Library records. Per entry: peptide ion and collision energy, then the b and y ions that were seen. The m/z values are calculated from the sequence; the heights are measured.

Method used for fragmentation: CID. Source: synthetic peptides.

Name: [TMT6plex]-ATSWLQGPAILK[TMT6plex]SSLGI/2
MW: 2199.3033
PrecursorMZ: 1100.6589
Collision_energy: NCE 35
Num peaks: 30
402.255 3 b2
489.287 14 b3
614.397 3 y10++
675.366 37 b4
788.450 40 b5
833.529 20 y6
856.519 14 y14++
863.027 54 b12++
900.035 9 y15++
906.543 34 b13++
916.509 66 b6
946.613 51 y7
950.559 49 y16++
973.530 37 b7
1006.601 100 b15++
1035.112 89 b16++
1059.698 34 y8
1070.583 34 b8
1130.735 6 y9
1141.620 17 b9
1227.787 51 y10
1254.704 37 b10
1284.809 80 y11
1367.788 26 b11
1412.867 49 y12
1525.952 26 y13
1712.031 11 y14
1725.046 9 b12
1799.063 11 y15
1900.110 6 y16

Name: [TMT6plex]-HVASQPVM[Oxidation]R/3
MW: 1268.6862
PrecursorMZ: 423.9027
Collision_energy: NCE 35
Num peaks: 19
175.119 6 y1
233.652 4 b2++
259.641 9 y4++
269.171 11 b3++
312.687 8 b4++
322.154 2 y2
323.671 2 y5++
367.229 7 b1
376.716 22 b5++
402.705 100 y7++
466.298 17 b2
474.777 2 b7++
518.276 38 y4
537.335 8 b3
548.295 5 b8++
624.367 2 b4
646.334 2 y5
733.366 3 y6
752.425 3 b5

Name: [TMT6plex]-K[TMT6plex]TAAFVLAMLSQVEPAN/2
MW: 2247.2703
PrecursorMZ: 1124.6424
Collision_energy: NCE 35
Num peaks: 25
587.428 1 b1
630.908 27 b8++
688.476 1 b2
696.428 28 b9++
744.352 1 y7
752.970 22 b10++
759.513 2 b3
796.486 12 b11++
830.550 3 b4
860.515 30 b12++
910.049 43 b13++
974.571 100 b14++
977.618 5 b5
1023.097 3 b15++
1058.616 4 b16++
1059.514 7 y10
1076.687 9 b6
1189.771 9 b7
1260.808 11 b8
1391.849 9 b9
1504.933 10 b10
1591.965 4 b11
1720.023 2 b12
1819.092 5 b13
1948.134 8 b14

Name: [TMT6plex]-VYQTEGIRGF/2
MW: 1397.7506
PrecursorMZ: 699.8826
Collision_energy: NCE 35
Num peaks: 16
223.108 2 y2
329.239 44 b1
379.209 6 y3
454.235 4 y8++
492.293 23 y4
549.314 100 y5
588.832 74 b8++
617.343 18 b9++
620.361 29 b3
678.357 39 y6
721.408 16 b4
779.405 21 y7
850.451 83 b5
907.463 48 y8
1020.556 32 b7
1070.526 83 y9

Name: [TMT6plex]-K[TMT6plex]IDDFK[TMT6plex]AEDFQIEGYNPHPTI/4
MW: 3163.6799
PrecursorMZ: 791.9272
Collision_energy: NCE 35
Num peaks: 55
294.218 1 b1++
330.202 9 y3
350.760 1 b2++
408.273 11 b3++
449.725 4 y8++
465.787 17 b4++
467.261 4 y4
478.969 2 b6+++
502.648 3 b7+++
545.662 9 b8+++
564.314 9 y5
584.005 45 b9+++
587.428 2 b1
633.027 12 b10+++
634.817 2 y11++
675.714 100 b11+++
678.357 9 y6
696.691 2 y16+++
700.512 4 b2
708.351 2 y12++
713.408 49 b12+++
717.950 10 b6++
745.714 2 y17+++
753.468 16 b7++
756.422 74 b13+++
765.865 4 y13++
775.430 35 b14+++
815.539 3 b3
817.990 3 b8++
822.399 1 y19+++
829.784 14 b15+++
830.386 13 y14++
841.420 3 y7
867.798 40 b16+++
875.503 19 b9++
898.442 16 y8
900.149 9 b17+++
930.566 14 b4
945.836 27 b18+++
949.037 6 b10++
1011.869 4 b20+++
1013.067 26 b11++
1027.484 11 y9
1044.534 2 y16++
1069.609 12 b12++
1077.635 2 b5
1118.068 8 y17++
1134.130 5 b13++
1140.568 6 y10
1162.641 8 b14++
1175.581 5 y18++
1244.172 3 b15++
1301.194 19 b16++
1415.695 5 y12
1418.250 1 b18++